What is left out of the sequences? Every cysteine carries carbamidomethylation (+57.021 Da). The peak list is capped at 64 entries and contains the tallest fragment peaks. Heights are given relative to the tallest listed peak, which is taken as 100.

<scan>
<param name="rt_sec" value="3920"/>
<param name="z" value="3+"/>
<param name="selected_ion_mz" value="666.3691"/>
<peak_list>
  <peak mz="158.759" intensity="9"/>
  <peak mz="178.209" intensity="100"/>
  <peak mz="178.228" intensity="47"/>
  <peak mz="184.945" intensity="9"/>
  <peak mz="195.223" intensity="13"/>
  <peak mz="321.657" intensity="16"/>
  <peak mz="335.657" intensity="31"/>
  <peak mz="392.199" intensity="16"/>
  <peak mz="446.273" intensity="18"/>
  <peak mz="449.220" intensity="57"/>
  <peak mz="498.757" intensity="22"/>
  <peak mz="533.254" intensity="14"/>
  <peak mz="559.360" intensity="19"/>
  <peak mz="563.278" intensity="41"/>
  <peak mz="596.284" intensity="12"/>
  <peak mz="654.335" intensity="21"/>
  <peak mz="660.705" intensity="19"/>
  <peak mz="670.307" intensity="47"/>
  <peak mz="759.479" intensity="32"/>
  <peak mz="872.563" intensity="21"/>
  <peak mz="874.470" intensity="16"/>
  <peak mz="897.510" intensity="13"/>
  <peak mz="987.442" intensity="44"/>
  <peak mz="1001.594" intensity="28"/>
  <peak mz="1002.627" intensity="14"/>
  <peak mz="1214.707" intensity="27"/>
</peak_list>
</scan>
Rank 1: RDFNHINVELSLLGK[+114.0429]K [fairly confident]; RDFNHINVELSLLGKK[+114.0429] [doubtful]
Chemical formula: C88H145N27O26 | Theoretical neutral mass: 1996.0854 Da | Share of listed intensity explained: 58% | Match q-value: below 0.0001 | Source protein: Large ribosomal subunit protein uL6 (RPL9, P32969) | Observed mass: 1996.085 Da
Fragment assignments (best match): y3 at 446.273, y4 at 559.360, y6 at 759.479, y7 at 872.563, y8 at 1001.594, y10 at 1214.707, b4 at 533.254, b5 at 670.307, b5++ at 335.657, b6++ at 392.199, b7++ at 449.220, b8++ at 498.757, b9++ at 563.278, b11-H2O++ at 654.335, parent-NH3+++ at 660.705

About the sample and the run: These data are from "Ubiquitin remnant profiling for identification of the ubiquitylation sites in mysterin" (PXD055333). Species of origin: Homo sapiens. Sample conditions: strain: HEK293T; material: cells; genotype: mysterin RING finger mutant (H4014N) overexpression; extract: K-ε-GG ubiquitin remnant peptide enrichment. Protease for the digest: trypsin. MS instrument: Orbitrap Fusion Lumos | fragmentation: HCD.